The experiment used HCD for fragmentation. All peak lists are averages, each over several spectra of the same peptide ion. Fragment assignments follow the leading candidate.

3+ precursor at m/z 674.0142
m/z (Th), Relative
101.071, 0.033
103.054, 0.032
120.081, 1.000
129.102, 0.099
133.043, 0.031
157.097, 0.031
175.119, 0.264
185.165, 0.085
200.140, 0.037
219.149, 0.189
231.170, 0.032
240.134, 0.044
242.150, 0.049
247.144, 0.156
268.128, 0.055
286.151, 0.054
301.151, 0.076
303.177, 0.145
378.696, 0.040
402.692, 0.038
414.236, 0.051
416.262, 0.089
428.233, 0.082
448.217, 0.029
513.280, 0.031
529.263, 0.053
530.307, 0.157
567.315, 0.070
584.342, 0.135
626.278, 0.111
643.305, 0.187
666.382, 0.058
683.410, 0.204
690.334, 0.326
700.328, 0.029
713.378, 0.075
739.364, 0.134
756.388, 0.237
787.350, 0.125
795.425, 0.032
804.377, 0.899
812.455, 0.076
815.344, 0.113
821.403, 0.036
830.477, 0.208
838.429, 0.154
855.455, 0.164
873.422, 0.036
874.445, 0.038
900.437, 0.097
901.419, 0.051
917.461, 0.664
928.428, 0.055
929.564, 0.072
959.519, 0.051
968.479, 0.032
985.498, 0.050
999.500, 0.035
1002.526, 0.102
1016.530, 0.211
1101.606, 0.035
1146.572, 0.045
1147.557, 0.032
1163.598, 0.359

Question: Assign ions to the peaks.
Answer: immonium F (120.081); y6 (804.377); y7 (917.461); y5 (690.334); y1 (175.119); y8 (1016.530); y4 (530.307); y2 (303.177); y6-NH3 (787.350); y7-NH3 (900.437); y3 (416.262); b7 (812.455); b6 (713.378); y2-NH3 (286.151); int LQ (242.150); b2-H2O (240.134); y6 2+ (402.692); y8-NH3 (999.500); immonium Q (101.071); b7-NH3 (795.425); y4-NH3 (513.280); immonium C(cam) (133.043)

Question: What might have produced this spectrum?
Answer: EKLDNLVF[+44.9851]VINC[+57.0215]NLQR
P(correct): 0.98

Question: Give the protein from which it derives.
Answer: Pyruvate dehydrogenase E1 component (aceE, P0AFG8), residues 249 to 264.

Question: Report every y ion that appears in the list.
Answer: y1, y2, y3, y4, y5, y6, y7 and y8.